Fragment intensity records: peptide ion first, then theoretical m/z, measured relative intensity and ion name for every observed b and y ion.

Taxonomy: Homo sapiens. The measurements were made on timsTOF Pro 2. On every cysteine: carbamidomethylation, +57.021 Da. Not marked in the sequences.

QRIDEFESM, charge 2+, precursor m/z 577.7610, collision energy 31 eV
237.0903	86	y2
366.1329	64	y3
398.2510	40	b3
513.2014	41	y4
513.2780	33	b4
642.3206	35	b5
789.3890	100	b6
918.4316	61	b7
1005.4636	57	b8

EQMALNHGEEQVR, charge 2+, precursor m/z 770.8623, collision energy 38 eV
402.2459	68	y3
687.3130	77	b6
717.3526	84	y6
854.4115	100	y7
968.4544	82	y8
1081.5385	91	y9
1139.4786	65	b10
1152.5756	18	y10

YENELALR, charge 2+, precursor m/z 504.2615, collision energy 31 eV
288.2030	4	y2
293.1132	7	b2
359.2401	22	y3
407.1561	8	b3
472.3242	30	y4
536.1987	3	b4
601.3668	28	y5
715.4097	100	y6
720.3199	6	b6
844.4523	25	y7

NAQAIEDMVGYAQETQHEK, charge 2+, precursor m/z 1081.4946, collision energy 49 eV
314.1459	61	b3
385.1830	65	b4
498.2671	60	b5
541.2729	62	y4
627.3097	62	b6
642.3206	100	y5
742.3366	46	b7
873.3771	40	b8
899.4218	51	y7
970.4589	61	y8
1133.5222	34	y9
1190.5437	58	y10
1289.6121	55	y11
1664.7220	40	y14

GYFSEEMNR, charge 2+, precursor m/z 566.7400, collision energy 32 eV
420.2024	33	y3
455.1925	13	b4
549.2449	37	y4
678.2875	63	y5
765.3196	100	y6
912.3880	62	y7

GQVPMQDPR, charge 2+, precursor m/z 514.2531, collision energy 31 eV
272.1717	55	y2
285.1557	73	b3
515.2573	93	y4
743.3505	100	y6
842.4189	85	y7

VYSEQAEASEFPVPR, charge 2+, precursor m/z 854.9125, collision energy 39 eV
350.1711	14	b3
371.2401	38	y3
468.2929	47	y4
607.2722	57	b5
615.3613	41	y5
678.3093	75	b6
807.3519	53	b7
831.4359	42	y7
878.3890	72	b8
902.4730	55	y8
1031.5156	99	y9
1094.4636	65	b10
1102.5527	100	y10
1230.6113	59	y11
1338.5848	32	b12
1437.6532	76	b13
1446.6859	33	y13

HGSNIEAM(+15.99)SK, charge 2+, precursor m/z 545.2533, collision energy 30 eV
381.1802	59	y3
396.1626	81	b4
452.2173	100	y4
509.2467	14	b5
581.2599	56	y5
638.2892	35	b6
694.3440	56	y6
709.3264	43	b7
808.3869	51	y7
856.3618	38	b8
895.4189	35	y8
943.3938	55	b9
952.4404	52	y9

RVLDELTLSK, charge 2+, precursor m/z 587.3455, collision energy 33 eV
347.2289	90	y3
484.2878	61	b4
561.3607	22	y5
613.3304	74	b5
690.4033	51	y6
726.4145	46	b6
827.4622	41	b7
940.5462	100	b8
1017.5826	47	y9
1027.5782	42	b9

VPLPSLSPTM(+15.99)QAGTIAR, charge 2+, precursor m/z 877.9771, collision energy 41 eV
607.3813	100	b6
694.4134	62	b7
716.4050	86	y7
1061.5408	48	y10
1148.5729	25	y11
1238.6449	60	b12
1261.6569	87	y12
1348.6890	60	y13
1445.7417	100	y14
1558.8258	50	y15

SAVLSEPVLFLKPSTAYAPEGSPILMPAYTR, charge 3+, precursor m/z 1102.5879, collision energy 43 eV
258.1448	14	b3
371.2289	100	b4
458.2609	46	b5
587.3035	43	b6
607.3198	33	y5
716.3687	73	y13^2
738.3604	39	y6
751.8872	58	y14^2
820.9666	4	b16^2
851.4444	30	y7
868.9374	49	y16^2
896.5088	13	b9
902.4982	49	b17^2
938.0167	49	b18^2
1043.5771	47	b10
1051.0645	18	b20^2
1061.5812	46	y9
1075.5511	57	y20^2
1079.5752	10	b21^2
1123.0912	42	b22^2
1132.0931	47	y21^2
1171.6176	42	b23^2
1205.6274	22	y22^2
1262.1694	51	y23^2
1284.7562	14	b12
1334.6772	45	y12
1350.2219	32	b26^2
1360.2300	17	y25^2
1431.7301	10	y13
1468.2673	23	y27^2
1502.7672	37	y14

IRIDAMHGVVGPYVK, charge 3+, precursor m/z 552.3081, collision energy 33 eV
270.1924	31	b2
419.2236	36	b7^2
447.7343	41	b8^2
478.2716	54	y9^2
497.2686	39	b9^2
498.3035	33	b4
506.2973	38	y4
543.7919	45	y10^2
546.8028	46	b10^2
563.3188	52	y5
569.3406	18	b5
575.3135	100	b11^2
623.8399	32	b12^2
662.3872	36	y6
700.3810	73	b6
705.3715	51	b13^2
754.9058	23	b14^2
761.4556	23	y7
818.4771	53	y8
837.4399	16	b7
894.4614	17	b8
993.5298	20	b9
1092.5983	16	b10
1149.6198	16	b11